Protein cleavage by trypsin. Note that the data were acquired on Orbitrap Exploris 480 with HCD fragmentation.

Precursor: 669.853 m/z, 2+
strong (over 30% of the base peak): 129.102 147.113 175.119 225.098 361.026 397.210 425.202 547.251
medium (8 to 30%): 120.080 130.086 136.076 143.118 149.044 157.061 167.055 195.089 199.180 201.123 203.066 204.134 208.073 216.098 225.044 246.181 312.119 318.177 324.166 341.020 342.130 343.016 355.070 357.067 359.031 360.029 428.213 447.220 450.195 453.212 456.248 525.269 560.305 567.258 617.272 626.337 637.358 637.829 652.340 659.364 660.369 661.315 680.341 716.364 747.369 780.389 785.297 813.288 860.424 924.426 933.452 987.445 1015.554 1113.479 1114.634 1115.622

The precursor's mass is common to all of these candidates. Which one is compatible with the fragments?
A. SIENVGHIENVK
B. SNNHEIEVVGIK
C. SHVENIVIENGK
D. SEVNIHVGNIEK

Candidate C. b and y ions matched: 4 for A, 2 for B, 13 for C and 5 for D.

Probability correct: 99%
Identified fragments: {"y1-18": 129.102, "y1-17": 130.086, "y1": 147.113, "y2": 204.134, "b2": 225.098, "y3": 318.177, "b3": 324.166, "y4": 447.220, "b4": 453.212, "int VENI": 456.248, "y5": 560.305, "b5": 567.258, "y11^2+": 626.337, "a6": 652.340, "y6": 659.364, "b6": 680.341, "y9": 1015.554}